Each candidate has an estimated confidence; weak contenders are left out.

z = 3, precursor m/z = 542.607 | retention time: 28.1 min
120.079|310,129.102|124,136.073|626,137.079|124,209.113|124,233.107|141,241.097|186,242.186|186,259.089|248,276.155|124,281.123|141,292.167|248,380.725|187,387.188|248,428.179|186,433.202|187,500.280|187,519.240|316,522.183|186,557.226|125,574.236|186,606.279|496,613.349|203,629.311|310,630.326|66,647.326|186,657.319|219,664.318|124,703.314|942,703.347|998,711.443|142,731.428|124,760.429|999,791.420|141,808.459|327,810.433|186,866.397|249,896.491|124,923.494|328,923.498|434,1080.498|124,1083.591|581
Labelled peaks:
| m/z | ion |
|---|---|
| 276.155 | y2 +EK |
| 519.240 | y4 +NE |
| 606.279 | y5 +S |
| 703.314 | y6 +P |
| 866.397 | y7 +Y |
| 242.186 | b2 +IK |
| 500.280 | b4 +EE |
| 613.349 | b5 +L |
| 760.429 | b6 +F |
| 923.494 | b7 +Y |
| 129.102 | y1-18 |
| 387.188 | y3-18 |
| 428.179 | int PSNE |
| 557.226 | int PSNEE |
| 120.079 | F immonium |
| 136.073 | Y immonium |
Call: IKEELFYPSNEEK
Certainty: 99%
Modified residues: none
Chemical formula: C74H112N16O25
Intensity explained: 48%
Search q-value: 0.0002
Source protein: ATP-dependent RNA helicase RhlB (rhlB, Q8XAT4)
Protein positions: 231-243
Neutral mass: 1624.799 Da
Order taken from the database: I1-K2, N10-E11, E12-K13

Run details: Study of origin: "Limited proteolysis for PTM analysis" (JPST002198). A mycobacterial DNA-binding protein with a long lysine-rich intrinsically disordered region was analysed for post-translational modifications by limited trypsin proteolysis. The native mycobacterial protein was compared with a recombinant version expressed in E. coli, which lacked the lysine methylation. The protease here was trypsin. Instrument for these spectra: TripleTOF 5600.